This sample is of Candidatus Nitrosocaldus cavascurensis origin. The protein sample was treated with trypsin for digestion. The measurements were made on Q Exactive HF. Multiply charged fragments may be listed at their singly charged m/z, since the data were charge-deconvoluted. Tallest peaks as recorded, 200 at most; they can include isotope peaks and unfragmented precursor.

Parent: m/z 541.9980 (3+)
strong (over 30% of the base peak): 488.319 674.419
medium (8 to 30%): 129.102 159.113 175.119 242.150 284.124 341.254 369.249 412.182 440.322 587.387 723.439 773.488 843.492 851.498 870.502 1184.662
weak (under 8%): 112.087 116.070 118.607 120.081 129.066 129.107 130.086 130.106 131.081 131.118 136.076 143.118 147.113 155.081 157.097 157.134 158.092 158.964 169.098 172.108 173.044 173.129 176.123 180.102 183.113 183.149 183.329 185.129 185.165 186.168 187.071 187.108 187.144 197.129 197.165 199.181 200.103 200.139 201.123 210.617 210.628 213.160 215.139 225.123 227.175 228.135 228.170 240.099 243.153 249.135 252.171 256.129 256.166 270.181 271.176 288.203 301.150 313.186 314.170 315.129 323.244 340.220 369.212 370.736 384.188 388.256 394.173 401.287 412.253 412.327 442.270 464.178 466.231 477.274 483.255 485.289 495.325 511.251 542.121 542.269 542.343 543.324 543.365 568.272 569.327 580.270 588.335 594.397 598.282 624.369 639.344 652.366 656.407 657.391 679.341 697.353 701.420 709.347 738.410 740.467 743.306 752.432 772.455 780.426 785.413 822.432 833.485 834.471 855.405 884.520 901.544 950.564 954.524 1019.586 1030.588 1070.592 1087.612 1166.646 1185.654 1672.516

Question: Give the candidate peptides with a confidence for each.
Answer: VKLVPGEQVSVSILR
Confidence: 0.99
Close rivals: none

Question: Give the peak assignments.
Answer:
- y1, 175.119
- y2, 288.203
- y3, 401.287
- y4, 488.319
- y5, 587.387
- y6, 674.419
- y7, 773.488
- y8, 901.544
- y9, 1030.588
- y10, 1087.612
- y11, 1184.662
- b2, 228.170
- b3, 341.254
- b4, 440.322
- b6, 594.397
- b7, 723.439
- b8, 851.498
- b9, 950.564
- y1-NH3, 158.092
- y2-NH3, 271.176
- y6-H2O, 656.407
- y6-NH3, 657.391
- y8-NH3, 884.520
- y8-H2O(2+), 442.270
- y10-NH3, 1070.592
- y11-H2O, 1166.646
- b3-H2O, 323.244
- b8-H2O, 833.485
- b8-NH3, 834.471
- b10-H2O, 1019.586
- a4, 412.327
- int. PG, 155.081
- int. VS-CO, 159.113
- int. VS-H2O, 169.098
- int. SI-CO, 173.129
- int. SI-H2O, 183.113
- int. LV-CO, 185.165
- int. GE, 187.071
- int. VS, 187.108
- int. VP, 197.129
- int. IL-CO, 199.181
- int. QV-CO, 200.139
- int. SI, 201.123
- int. LV, 213.160
- int. IL, 227.175
- int. QV, 228.135
- int. PGE, 284.124
- int. GEQ, 315.129
- int. PGEQ, 412.182
- int. PGEQV, 511.251
- int. PGEQVS, 598.282
- R-NH3 immonium, 112.087
- y1+i, 176.123
- int. LV-CO+i, 186.168

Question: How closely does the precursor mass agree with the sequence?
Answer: Since the calculated m/z is 541.9979, the error works out to +0.1 ppm.

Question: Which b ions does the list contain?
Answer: b2, b3, b4, b6, b7, b8 and b9.

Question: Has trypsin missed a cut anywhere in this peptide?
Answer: n = 1; after K2.